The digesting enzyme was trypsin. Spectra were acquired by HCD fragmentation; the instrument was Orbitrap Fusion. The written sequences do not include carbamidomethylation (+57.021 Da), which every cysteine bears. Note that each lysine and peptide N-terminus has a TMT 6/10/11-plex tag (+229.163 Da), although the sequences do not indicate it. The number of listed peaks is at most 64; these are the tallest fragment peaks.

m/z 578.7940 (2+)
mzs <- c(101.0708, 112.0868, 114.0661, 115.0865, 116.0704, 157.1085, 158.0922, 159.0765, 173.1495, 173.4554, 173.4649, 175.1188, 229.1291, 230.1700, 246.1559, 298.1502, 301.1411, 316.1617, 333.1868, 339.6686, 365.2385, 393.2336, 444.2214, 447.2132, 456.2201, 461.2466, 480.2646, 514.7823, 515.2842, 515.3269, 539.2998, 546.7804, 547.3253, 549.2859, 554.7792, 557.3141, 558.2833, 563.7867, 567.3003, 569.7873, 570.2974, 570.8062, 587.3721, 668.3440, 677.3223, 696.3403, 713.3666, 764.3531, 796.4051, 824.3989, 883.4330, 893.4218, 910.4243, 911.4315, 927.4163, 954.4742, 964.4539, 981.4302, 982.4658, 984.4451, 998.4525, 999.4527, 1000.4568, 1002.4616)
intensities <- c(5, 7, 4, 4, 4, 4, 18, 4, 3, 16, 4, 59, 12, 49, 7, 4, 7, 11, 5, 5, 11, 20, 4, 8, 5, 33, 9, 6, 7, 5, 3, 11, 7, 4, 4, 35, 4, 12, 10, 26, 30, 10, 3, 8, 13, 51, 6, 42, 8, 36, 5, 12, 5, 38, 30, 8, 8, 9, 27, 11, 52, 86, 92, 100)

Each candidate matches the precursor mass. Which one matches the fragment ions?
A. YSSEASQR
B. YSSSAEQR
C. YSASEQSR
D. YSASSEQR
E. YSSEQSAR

Candidate E, YSSEQSAR. Matched b and y fragment ions: 9 for A, 7 for B, 6 for C, 6 for D and 13 for E.

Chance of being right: 99%
Assignments:
* 175.1188 = y1
* 246.1559 = y2
* 333.1868 = y3
* 461.2466 = y4
* 677.3223 = y6
* 764.3531 = y7
* 393.2336 = b1
* 480.2646 = b2
* 567.3003 = b3
* 696.3403 = b4
* 824.3989 = b5
* 911.4315 = b6
* 982.4658 = b7
* 157.1085 = y1-H2O
* 158.0922 = y1-NH3
* 229.1291 = y2-NH3
* 316.1617 = y3-NH3
* 444.2214 = y4-NH3
* 549.2859 = b3-H2O
* 893.4218 = b6-H2O
* 964.4539 = b7-H2O
* 365.2385 = a1
* 539.2998 = a3
* 668.3440 = a4
* 796.4051 = a5
* 883.4330 = a6
* 954.4742 = a7
* 569.7873 = precursor-H2O 2+
* 159.0765 = internal SA
* 101.0708 = imm Q
* 112.0868 = imm R-NH3
* 230.1700 = cleaved tag